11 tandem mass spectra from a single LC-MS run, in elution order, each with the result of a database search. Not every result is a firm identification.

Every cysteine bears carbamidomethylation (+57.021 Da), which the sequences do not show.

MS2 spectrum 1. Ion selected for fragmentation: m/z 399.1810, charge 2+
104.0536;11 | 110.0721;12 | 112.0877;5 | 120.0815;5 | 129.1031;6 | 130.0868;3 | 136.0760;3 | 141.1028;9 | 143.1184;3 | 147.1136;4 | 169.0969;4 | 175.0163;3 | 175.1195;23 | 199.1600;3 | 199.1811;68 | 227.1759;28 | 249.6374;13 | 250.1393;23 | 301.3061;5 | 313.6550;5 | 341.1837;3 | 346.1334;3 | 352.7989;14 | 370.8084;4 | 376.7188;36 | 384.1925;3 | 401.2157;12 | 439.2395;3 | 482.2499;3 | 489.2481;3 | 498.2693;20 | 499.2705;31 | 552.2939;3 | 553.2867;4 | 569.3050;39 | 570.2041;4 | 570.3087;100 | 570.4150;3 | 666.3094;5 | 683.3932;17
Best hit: MGFDEAK, unlikely
Peaks accounted for:
m/z 104.0536: immonium M
m/z 120.0815: immonium F
m/z 129.1031: y_1-H2O
m/z 130.0868: y_1-NH3
m/z 147.1136: y_1
m/z 666.3094: y_6

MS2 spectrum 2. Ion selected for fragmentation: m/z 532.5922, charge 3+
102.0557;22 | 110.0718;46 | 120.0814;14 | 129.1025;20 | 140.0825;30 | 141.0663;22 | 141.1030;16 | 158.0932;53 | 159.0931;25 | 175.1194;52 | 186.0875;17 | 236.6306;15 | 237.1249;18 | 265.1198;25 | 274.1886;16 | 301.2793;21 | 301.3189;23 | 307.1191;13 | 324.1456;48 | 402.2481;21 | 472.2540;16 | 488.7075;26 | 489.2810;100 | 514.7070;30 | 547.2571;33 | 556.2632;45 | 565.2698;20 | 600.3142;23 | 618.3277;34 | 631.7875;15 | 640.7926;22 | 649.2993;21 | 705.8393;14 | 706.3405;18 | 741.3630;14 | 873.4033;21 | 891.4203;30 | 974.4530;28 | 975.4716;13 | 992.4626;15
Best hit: unknown

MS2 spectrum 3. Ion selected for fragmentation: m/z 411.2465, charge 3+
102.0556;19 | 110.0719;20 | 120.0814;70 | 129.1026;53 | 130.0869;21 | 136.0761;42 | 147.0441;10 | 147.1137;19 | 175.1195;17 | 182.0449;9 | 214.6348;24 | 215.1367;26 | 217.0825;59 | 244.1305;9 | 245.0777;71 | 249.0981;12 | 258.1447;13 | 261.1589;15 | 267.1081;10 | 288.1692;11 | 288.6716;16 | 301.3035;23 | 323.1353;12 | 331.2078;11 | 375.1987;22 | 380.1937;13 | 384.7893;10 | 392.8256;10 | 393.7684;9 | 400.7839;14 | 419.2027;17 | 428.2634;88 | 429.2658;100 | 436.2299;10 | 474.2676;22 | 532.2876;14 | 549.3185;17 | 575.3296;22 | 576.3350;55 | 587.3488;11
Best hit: unknown

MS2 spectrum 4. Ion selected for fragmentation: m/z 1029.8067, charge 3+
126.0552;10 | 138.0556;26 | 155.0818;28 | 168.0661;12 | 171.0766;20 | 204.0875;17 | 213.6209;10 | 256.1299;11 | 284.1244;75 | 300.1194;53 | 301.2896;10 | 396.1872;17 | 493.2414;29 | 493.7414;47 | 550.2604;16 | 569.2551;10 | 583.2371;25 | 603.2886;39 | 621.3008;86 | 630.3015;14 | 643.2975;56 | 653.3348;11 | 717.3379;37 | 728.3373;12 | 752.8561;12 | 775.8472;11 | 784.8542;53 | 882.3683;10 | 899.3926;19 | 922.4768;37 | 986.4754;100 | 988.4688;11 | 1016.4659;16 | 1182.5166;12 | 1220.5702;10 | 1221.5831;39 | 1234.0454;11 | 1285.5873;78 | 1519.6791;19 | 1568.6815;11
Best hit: GPP[+15.9949]GPAGAP[+15.9949]GPQGFQGNPGEP[+15.9949]GEP[+15.9949]GVSGPM[+15.9949]GPR, unlikely
Peaks accounted for:
m/z 155.0818: b_2
m/z 171.0766: int. P[+15.9949]G
m/z 284.1244: int. PGE
m/z 300.1194: int. GEP[+15.9949]
m/z 396.1872: int. P[+15.9949]GPQ
m/z 493.2414: b_6
m/z 493.7414: y_10(2+)
m/z 550.2604: b_7
m/z 569.2551: int. P[+15.9949]GEP[+15.9949]GV
m/z 583.2371: int. PGEP[+15.9949]GE
m/z 603.2886: b_8-H2O
m/z 621.3008: b_8
m/z 630.3015: y_6
m/z 643.2975: y_13(2+)
m/z 653.3348: y_7-CH4SO
m/z 717.3379: y_7
m/z 752.8561: y_16-CH4SO(2+)
m/z 775.8472: y_16-H2O(2+)
m/z 784.8542: y_16(2+)
m/z 922.4768: y_10-CH4SO
m/z 986.4754: y_10
m/z 1220.5702: b_14
m/z 1221.5831: y_13-CH4SO
m/z 1234.0454: y_25(2+)
m/z 1285.5873: y_13
m/z 1519.6791: b_17

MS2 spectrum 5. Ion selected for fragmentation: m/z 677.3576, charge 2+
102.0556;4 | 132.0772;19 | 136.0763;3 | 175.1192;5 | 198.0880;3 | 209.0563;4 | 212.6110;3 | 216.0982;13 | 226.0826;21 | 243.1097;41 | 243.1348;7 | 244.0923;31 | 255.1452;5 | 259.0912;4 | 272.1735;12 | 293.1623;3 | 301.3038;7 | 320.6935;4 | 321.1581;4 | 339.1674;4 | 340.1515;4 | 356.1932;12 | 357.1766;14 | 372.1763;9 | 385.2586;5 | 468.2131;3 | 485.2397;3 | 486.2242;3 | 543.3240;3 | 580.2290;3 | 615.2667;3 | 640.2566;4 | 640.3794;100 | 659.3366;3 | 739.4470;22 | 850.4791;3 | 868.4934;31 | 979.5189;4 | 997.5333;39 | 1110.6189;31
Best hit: N[+0.9840]QLEEVPSALPR, likely; or NQ[+0.9840]LEEVPSALPR, unlikely
Too few site-determining ions to place the modification firmly.
From protein: Prolargin (PRELP, P51888)
Peaks accounted for (top candidate):
m/z 102.0556: immonium E
m/z 175.1192: y_1
m/z 216.0982: a_2
m/z 226.0826: b_2-H2O
m/z 243.1348: int. LE
m/z 244.0923: b_2
m/z 255.1452: y_2-NH3
m/z 259.0912: int. EE
m/z 272.1735: y_2
m/z 320.6935: y_6(2+)
m/z 339.1674: b_3-H2O
m/z 340.1515: b_3-NH3
m/z 357.1766: b_3
m/z 372.1763: int. LEE
m/z 385.2586: y_3
m/z 468.2131: b_4-H2O
m/z 486.2242: b_4
m/z 543.3240: y_5
m/z 615.2667: b_5
m/z 640.3794: y_6
m/z 739.4470: y_7
m/z 850.4791: y_8-H2O
m/z 868.4934: y_8
m/z 979.5189: y_9-H2O
m/z 997.5333: y_9
m/z 1110.6189: y_10

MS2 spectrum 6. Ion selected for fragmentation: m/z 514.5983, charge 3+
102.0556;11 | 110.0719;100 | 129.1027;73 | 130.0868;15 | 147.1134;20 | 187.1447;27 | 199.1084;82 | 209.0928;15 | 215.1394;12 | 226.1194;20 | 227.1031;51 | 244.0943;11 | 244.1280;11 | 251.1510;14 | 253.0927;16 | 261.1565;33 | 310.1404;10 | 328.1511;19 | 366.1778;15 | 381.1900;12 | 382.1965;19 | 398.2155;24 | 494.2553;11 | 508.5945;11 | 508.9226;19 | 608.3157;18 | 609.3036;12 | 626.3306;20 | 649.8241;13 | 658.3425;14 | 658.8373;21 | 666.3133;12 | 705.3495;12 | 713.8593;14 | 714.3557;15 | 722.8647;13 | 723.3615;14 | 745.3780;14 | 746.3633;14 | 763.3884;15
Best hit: no reliable match

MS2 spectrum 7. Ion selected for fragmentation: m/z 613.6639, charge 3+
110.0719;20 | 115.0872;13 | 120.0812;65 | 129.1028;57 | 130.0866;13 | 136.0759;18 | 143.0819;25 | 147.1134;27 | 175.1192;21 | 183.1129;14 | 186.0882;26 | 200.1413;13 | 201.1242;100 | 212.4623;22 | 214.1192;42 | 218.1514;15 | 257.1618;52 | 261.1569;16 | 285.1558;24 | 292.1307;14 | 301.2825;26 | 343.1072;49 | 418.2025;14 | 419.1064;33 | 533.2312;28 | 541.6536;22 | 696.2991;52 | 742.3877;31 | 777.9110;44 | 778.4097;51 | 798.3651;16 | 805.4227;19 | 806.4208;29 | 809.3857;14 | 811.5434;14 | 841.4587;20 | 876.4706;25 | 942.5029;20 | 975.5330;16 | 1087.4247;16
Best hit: AGGVASGLNHVLTN[+0.9840]DLTAK, likely
Peaks accounted for:
m/z 110.0719: immonium H
m/z 129.1028: y_1-H2O
m/z 130.0866: y_1-NH3
m/z 147.1134: y_1
m/z 186.0882: b_3
m/z 200.1413: y_2-H2O
m/z 201.1242: y_2-NH3
m/z 214.1192: int. GGV
m/z 218.1514: y_2
m/z 257.1618: a_4
m/z 285.1558: b_4
m/z 742.3877: y_14(2+)
m/z 777.9110: y_15(2+)
m/z 778.4097: y_15(2+) iso1
m/z 876.4706: y_8
m/z 975.5330: y_9

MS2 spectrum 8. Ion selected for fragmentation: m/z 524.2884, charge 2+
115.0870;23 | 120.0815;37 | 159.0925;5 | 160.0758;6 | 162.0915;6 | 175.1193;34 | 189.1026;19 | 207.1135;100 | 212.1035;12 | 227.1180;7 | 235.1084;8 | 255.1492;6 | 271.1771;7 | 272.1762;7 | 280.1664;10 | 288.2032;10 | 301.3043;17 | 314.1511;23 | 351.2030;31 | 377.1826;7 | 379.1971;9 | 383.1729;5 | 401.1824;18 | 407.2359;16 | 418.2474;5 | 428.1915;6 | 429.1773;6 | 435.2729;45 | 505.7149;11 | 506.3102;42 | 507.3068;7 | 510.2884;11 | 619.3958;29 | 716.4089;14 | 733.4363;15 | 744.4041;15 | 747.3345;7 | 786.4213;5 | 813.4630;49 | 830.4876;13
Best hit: SFPN[-17.0265]LAFIR, likely
Peaks accounted for:
m/z 120.0815: immonium F
m/z 175.1193: y_1
m/z 207.1135: a_2
m/z 235.1084: b_2
m/z 271.1771: y_2-NH3
m/z 288.2032: y_2
m/z 314.1511: b_3-H2O
m/z 379.1971: int. PN[-17.0265]LA
m/z 401.1824: a_4
m/z 407.2359: y_7(2+)
m/z 418.2474: y_3-NH3
m/z 429.1773: b_4
m/z 435.2729: y_3
m/z 506.3102: y_4
m/z 619.3958: y_5
m/z 716.4089: y_6
m/z 813.4630: y_7

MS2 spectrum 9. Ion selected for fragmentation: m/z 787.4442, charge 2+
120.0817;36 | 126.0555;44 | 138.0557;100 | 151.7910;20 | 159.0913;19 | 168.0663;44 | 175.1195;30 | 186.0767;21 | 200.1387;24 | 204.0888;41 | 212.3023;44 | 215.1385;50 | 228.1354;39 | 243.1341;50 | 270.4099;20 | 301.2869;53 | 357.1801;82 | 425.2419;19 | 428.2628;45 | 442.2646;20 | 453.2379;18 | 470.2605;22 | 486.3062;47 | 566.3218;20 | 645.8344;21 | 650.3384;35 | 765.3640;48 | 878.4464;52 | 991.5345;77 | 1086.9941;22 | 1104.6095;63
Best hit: LENLLLLDLQHN[-17.0265]R, possible; or LENLLLLDLQ[-17.0265]HNR, unlikely
Too few site-determining ions to place the modification firmly.
Peaks accounted for (top candidate):
m/z 175.1195: y_1
m/z 200.1387: int. NL-CO
m/z 215.1385: a_2
m/z 228.1354: int. NL
m/z 243.1341: b_2
m/z 357.1801: b_3
m/z 442.2646: a_4
m/z 453.2379: b_4-NH3
m/z 470.2605: b_4
m/z 566.3218: b_5-NH3
m/z 650.3384: y_5
m/z 765.3640: y_6
m/z 878.4464: y_7
m/z 991.5345: y_8
m/z 1104.6095: y_9

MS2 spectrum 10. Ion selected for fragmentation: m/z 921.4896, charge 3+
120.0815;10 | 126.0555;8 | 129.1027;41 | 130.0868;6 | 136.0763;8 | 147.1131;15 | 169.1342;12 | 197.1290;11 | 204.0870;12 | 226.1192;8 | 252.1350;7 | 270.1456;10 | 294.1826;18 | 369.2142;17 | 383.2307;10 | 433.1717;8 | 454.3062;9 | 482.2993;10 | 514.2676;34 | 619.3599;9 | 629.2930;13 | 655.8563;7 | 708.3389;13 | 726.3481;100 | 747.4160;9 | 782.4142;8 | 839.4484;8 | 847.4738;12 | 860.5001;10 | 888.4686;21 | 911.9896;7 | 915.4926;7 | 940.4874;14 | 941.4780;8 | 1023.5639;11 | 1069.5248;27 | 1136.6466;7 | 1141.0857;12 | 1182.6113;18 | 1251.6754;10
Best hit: VPTAIHQLYLDSNKIETIPN[+0.9840]GYFK, confident
Formula: C128H196N30O38 | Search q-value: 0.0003 | From protein: Prolargin (PRELP, P51888) | Order not fixed by the main ion series: T3-A4, S12-N13, T17-I18, G21-Y22
Peaks accounted for:
m/z 120.0815: immonium F
m/z 129.1027: y_1-H2O
m/z 130.0868: y_1-NH3
m/z 136.0763: immonium Y
m/z 147.1131: y_1
m/z 169.1342: a_2
m/z 197.1290: b_2
m/z 252.1350: int. PTA-H2O
m/z 270.1456: int. PTA
m/z 294.1826: y_2
m/z 369.2142: b_4
m/z 383.2307: int. PTAI
m/z 433.1717: int. PN[+0.9840]GY
m/z 454.3062: a_5
m/z 482.2993: b_5
m/z 514.2676: y_4
m/z 619.3599: b_6
m/z 629.2930: y_5
m/z 655.8563: y_11(2+)
m/z 726.3481: y_6
m/z 747.4160: b_7
m/z 782.4142: b_14-NH3(2+)
m/z 847.4738: b_15(2+)
m/z 860.5001: b_8
m/z 888.4686: y_23(3+)
m/z 911.9896: b_16(2+)
m/z 915.4926: parent-H2O(3+)
m/z 940.4874: y_8
m/z 1023.5639: b_9
m/z 1069.5248: y_9
m/z 1136.6466: b_10
m/z 1141.0857: y_19(2+)
m/z 1182.6113: y_10
m/z 1251.6754: b_11

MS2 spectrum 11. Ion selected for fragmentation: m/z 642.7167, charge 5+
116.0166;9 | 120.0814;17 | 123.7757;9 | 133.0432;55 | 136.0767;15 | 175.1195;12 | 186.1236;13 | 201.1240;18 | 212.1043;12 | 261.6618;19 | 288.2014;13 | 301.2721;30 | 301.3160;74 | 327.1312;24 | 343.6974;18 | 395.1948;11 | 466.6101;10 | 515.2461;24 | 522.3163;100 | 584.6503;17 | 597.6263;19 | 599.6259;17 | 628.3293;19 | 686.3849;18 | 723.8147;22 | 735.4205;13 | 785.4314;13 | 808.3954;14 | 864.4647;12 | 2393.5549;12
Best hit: IN[+0.9840]GTQICPNDLVAFHDFSSDLENVPHLR, probable
Formula: C140H213N39O46S | From protein: Prolargin (PRELP, P51888) | Order not fixed by the main ion series: I1-Q5, C7-L21, N23-V24, P25-H26
Peaks accounted for:
m/z 120.0814: immonium F
m/z 133.0432: immonium C(cam)
m/z 175.1195: y_1
m/z 201.1240: a_2
m/z 261.6618: y_4(2+)
m/z 288.2014: y_2
m/z 327.1312: int. PND
m/z 515.2461: b_5
m/z 522.3163: y_4
m/z 628.3293: b_6
m/z 735.4205: y_6
m/z 864.4647: y_7

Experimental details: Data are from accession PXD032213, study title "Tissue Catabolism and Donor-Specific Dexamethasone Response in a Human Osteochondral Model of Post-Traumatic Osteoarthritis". The analysed material came from Homo sapiens. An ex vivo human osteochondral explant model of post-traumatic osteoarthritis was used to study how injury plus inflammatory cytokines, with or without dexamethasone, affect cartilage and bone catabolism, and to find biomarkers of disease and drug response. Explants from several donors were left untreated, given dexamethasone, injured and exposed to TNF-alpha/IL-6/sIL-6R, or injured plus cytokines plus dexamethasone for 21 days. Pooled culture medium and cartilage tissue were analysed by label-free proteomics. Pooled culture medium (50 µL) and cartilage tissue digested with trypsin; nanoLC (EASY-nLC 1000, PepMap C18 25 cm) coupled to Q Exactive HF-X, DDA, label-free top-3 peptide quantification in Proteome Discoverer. Experimental condition: material: articular cartilage; clinical group: normal (Collins grade 0-1); treatment: no treatment; time: 21 days culture; medium: low-glucose phenol red-free DMEM. Protease for the digest: trypsin. Note that the data were acquired on Q Exactive HF-X with HCD fragmentation.